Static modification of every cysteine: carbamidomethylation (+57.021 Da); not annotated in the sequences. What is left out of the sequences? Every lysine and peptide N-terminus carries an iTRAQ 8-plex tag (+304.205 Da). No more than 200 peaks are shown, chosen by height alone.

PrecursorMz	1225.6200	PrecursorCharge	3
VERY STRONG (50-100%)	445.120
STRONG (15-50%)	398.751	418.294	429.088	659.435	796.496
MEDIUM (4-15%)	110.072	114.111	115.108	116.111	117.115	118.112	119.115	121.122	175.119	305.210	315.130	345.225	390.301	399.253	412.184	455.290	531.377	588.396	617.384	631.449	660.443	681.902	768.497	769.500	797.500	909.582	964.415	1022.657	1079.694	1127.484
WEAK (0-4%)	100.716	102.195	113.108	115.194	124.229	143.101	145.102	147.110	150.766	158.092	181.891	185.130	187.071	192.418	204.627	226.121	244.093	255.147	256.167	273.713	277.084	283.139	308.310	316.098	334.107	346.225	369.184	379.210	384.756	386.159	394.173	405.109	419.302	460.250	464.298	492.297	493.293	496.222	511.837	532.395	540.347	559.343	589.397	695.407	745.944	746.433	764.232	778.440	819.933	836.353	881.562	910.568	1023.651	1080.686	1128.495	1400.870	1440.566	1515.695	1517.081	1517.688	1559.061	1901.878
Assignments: y1 +R 175.119 | y3 +VA 345.225 | y4 +D 460.250 | y7 +SCE 836.353 | y9 +GA 964.415 | y10 +Y 1127.484 | b1 +I 418.294 | b2 +L 531.377 | b3 +G 588.396 | b4 +A 659.435 | b5 +H 796.496 | b5++ 398.751 | b6 +I 909.582 | b6++ 455.290 | b7 +L 1022.657 | b7++ 511.837 | b8 +G 1079.694 | b8++ 540.347 | b10++ +PG 617.384 | b13++ +AGE 745.944 | y1-NH3 158.092 | a1 390.301 | a4 631.449 | a5 768.497 | int. AL 185.130 | int. GE 187.071 | int. PGA 226.121 | int. NE 244.093 | int. AAL 256.167 | int. EM[+15.9949] 277.084 | int. GPGA 283.139 | int. NEA 315.130 | int. GEM[+15.9949]-H2O 316.098 | int. GEM[+15.9949] 334.107 | int. LGAH 379.210 | int. CED 405.109 | int. PGAGE 412.184 | imm H 110.072 | cleaved tag 305.210 | reporter ion 113.108 | reporter ion 114.111 | reporter ion 115.108 | reporter ion 116.111 | reporter ion 117.115 | reporter ion 118.112 | reporter ion 119.115 | reporter ion 121.122 | y3 13C 346.225 | b5++ 13C 399.253 | b1 13C 419.302 | b3 13C 589.397 | b4 13C 660.443 | a5 13C 769.500 | b5 13C 797.500 | b7 13C 1023.651 | b8 13C 1080.686 | y10 13C 1128.495
Match: ILGAHILGPGAGEM[+15.9949]VNEAALALEYGASCEDVAR
Chance of being right: 0.99
Calculated mass: 3673.8387 Da; Backbone bonds with an ion: 16 of 32; Source protein: Dihydrolipoyl dehydrogenase, mitochondrial (Dld, Q6P6R2); Protein positions: 450-482; Precursor neutral mass: 3673.838 Da

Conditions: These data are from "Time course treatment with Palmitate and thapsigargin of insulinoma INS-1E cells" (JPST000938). Source organism: Rattus rattus. Sample conditions: material: INS-1E insulinoma cells; strain: INS-1E. The peptides result from digestion with trypsin. Mass spectrometer LTQ Orbitrap Velos, fragmentation HCD.